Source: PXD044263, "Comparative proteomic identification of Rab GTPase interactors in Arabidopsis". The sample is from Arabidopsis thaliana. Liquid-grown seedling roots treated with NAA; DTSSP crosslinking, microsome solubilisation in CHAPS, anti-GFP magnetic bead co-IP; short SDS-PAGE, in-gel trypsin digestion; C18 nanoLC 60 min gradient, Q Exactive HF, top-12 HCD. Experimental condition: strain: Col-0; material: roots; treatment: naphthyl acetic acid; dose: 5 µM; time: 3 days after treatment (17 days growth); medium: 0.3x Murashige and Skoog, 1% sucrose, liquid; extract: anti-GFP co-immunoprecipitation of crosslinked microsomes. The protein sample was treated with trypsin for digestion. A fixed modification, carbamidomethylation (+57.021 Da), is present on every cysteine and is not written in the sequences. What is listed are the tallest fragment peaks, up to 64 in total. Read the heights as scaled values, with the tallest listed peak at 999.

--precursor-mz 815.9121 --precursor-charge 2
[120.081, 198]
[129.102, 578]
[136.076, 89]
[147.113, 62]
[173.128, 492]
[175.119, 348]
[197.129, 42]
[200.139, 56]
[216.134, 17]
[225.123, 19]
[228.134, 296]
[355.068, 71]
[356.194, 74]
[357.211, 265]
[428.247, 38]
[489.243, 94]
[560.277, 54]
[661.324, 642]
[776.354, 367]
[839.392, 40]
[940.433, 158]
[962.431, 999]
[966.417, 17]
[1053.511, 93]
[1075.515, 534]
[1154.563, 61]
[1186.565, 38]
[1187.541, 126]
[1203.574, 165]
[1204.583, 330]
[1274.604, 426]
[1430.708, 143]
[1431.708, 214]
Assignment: EVKAQIWDTAGQER - 0.99
Mods: none; Chemical formula: C70H111N21O24; Precursor mass error: -0.9 ppm; Backbone bonds with an ion: 9 of 13; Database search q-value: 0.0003; Residues whose order the peaks leave open: E1-K3, G11-E13
Marked peaks: y1 (175.12) | y4 (489.24) | y5 (560.28) | y6 (661.32) | y7 (776.35) | y8 (962.43) | y9 (1075.52) | y10 (1203.57) | y11 (1274.60) | b3 (357.21) | b4 (428.25) | int(KA) (200.14)